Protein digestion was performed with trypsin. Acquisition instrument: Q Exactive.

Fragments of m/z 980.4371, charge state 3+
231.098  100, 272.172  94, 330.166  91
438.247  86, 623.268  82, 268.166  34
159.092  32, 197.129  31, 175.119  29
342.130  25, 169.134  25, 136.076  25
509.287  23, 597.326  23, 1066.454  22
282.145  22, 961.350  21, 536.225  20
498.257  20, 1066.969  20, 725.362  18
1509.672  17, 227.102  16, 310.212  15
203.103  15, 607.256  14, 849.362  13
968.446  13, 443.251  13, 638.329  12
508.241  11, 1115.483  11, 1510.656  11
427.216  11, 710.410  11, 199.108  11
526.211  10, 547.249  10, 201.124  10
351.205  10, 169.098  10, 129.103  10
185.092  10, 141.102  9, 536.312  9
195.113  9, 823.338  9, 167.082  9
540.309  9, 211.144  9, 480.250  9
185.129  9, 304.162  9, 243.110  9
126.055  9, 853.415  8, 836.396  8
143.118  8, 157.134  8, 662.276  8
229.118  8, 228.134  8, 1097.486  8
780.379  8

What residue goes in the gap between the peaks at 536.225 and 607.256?
That is a gap of 71.031, so it matches alanine (A) (residue mass 71.037).

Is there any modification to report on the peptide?
Yes, it has phosphorylation on S24.

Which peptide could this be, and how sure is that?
{"TEVLPVAPPSPEDPEWEDQSEAPS(+79.97)PR": "near certain"}

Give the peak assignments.
231.098 [b2], 272.172 [y2], 330.166 [b3], 438.247 [y4-H3PO4], 623.268 [internal PPSPED], 268.166 [internal PVA], 159.092 [immonium W], 197.129 [internal PV], 175.119 [y1], 342.130 [internal PED], 169.134 [internal PV-CO], 509.287 [y5-H3PO4], 1066.454 [y19-H3PO4²⁺], 282.145 [internal PPS], 536.225 [y4], 725.362 [y7-H3PO4], 1509.672 [y13-H3PO4], 227.102 [internal PE], 310.212 [internal VLP], 203.103 [a2], 607.256 [y5], 968.446 [y9-H3PO4], 443.251 [b4], 638.329 [y6-H3PO4], 508.241 [internal PPSPE], 427.216 [y8-H3PO4²⁺], 710.410 [b7], 199.108 [internal PE-CO], 201.124 [internal EV-CO], 169.098 [internal AP], 185.092 [internal PS], 141.102 [internal AP-CO], 195.113 [internal PP], 823.338 [y7], 167.082 [internal PS-H2O], 540.309 [b5], 211.144 [internal LP], 853.415 [y8-H3PO4], 229.118 [internal EV], 1097.486 [y10-H3PO4]

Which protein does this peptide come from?
AMI1 protein (eat-3, Q7SDY4), residues 494 to 519.

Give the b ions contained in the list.
b2, b3, b4, b5 and b7.